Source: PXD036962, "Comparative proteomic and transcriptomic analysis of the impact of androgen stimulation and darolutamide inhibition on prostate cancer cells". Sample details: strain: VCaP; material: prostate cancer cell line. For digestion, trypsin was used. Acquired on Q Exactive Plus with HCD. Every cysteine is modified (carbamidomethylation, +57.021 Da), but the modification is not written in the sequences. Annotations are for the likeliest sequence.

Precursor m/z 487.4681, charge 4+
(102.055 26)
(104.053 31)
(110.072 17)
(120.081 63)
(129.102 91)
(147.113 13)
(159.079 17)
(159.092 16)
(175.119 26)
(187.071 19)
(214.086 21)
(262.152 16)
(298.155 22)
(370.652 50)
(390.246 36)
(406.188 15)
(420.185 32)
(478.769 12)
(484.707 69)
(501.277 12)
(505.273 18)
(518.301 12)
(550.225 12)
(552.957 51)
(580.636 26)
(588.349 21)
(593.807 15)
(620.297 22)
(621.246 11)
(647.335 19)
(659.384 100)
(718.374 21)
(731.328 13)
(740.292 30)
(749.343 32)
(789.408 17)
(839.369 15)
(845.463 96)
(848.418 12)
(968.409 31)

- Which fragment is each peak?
  147.11 [y1 +K], 390.25 [y3 +SR], 505.27 [y4 +D], 620.30 [y5 +D], 749.34 [y6 +E], 848.42 [y7 +V], 740.29 [b6], 370.65 [b6 2+], 839.37 [b7 +V], 420.19 [b7 2+], 968.41 [b8 +E], 484.71 [b8 2+], 550.23 [b9 2+ +M], 129.10 [y1-H2O], 731.33 [y6-H2O], 406.19 [b3-NH3], 102.06 [imm. E], 104.05 [imm. M], 110.07 [imm. H]

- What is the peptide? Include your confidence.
  HREDSDVEMVEDDSRK
Est. probability: 0.99

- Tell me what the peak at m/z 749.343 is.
  m/z 749.343, ion y6, the last 6 residues (EDDSRK), charge 1+.

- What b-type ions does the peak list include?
  b6, b7, b8 and b9.

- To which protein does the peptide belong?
  DNA mismatch repair protein Mlh1 (MLH1, P40692), residues 473 to 488.

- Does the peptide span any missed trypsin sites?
  2 skipped, after R2 and R15.